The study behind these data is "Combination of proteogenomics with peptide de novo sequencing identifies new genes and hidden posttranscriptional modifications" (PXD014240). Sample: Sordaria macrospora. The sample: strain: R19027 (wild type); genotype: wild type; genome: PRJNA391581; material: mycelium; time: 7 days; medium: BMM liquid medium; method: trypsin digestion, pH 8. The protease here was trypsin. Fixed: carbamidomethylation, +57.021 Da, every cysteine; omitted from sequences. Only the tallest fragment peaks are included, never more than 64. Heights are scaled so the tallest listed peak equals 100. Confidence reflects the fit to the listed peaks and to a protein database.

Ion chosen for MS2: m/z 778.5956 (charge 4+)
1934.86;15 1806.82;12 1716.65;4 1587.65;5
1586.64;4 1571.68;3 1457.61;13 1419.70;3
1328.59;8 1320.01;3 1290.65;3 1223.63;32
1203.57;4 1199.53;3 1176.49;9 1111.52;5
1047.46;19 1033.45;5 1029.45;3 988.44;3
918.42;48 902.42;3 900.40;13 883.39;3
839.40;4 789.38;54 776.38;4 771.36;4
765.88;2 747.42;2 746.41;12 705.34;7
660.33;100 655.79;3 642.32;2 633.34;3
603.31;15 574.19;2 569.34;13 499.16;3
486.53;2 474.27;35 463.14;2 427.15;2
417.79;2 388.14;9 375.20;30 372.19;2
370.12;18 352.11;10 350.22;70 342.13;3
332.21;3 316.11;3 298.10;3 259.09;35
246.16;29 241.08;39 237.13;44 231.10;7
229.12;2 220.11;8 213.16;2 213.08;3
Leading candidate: VHLPDALKTEGEEEEEEEEEEGEVEAR
Estimated confidence: 90%
PTMs: none | Molecular formula: C128H199N33O57 | Monoisotopic mass: 3110.3688 Da | Precursor error: -5.0 ppm | Intensity explained: 78% | Cleavages seen: 17 of 26 | Organism: Sordaria macrospora | Precursor neutral mass: 3110.353 Da
Fragment matches: 229.12 [internal EV], 231.10 [internal TE], 237.13 [b2], 241.08 [internal EE-H2O], 246.16 [y2], 259.09 [internal EE], 298.10 [internal EGE-H2O], 316.11 [internal EGE], 332.21 [b3-H2O], 350.22 [b3], 370.12 [internal EEE-H2O], 375.20 [y3], 388.14 [internal EEE], 474.27 [y4], 603.31 [y5], 633.34 [b6], 642.32 [y6-H2O], 660.33 [y6], 746.41 [b7], 765.88 [b14-H2O^2+], 771.36 [y7-H2O], 789.38 [y7], 839.40 [b15^2+], 900.40 [y8-H2O], 918.42 [y8], 1029.45 [y9-H2O], 1047.46 [y9], 1176.49 [y10], 1290.65 [b12], 1419.70 [b13], 1806.82 [b16]